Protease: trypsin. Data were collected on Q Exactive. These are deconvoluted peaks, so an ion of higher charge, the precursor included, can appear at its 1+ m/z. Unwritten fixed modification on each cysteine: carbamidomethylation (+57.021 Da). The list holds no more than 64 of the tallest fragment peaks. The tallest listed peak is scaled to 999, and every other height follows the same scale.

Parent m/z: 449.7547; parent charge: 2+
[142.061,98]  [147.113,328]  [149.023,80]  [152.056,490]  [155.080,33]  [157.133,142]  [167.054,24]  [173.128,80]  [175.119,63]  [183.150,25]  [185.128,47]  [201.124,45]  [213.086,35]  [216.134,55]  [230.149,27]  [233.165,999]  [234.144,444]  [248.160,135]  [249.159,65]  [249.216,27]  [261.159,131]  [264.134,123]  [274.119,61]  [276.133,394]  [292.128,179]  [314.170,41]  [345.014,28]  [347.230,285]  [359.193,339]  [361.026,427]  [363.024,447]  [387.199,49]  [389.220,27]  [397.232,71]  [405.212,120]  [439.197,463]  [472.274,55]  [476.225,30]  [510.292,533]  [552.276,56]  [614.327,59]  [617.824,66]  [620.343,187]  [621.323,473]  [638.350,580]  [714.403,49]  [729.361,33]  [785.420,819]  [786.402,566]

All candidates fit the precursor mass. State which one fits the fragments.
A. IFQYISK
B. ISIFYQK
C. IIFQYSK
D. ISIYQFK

The peptide is IFQYISK (A). A count of matched b and y ions gives 9 for A, 3 for B, 3 for C and 3 for D.

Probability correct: 0.99
Annotation:
147.11  y1
234.14  y2
347.23  y3
510.29  y4
638.35  y5
785.42  y6
261.16  b2
389.22  b3
552.28  b4
216.13  y2-H2O
620.34  y5-H2O
621.32  y5-NH3
233.17  a2
173.13  internal IS-CO
201.12  internal IS
264.13  internal QY-CO
276.13  internal FQ
292.13  internal QY
405.21  internal QYI
439.20  internal FQY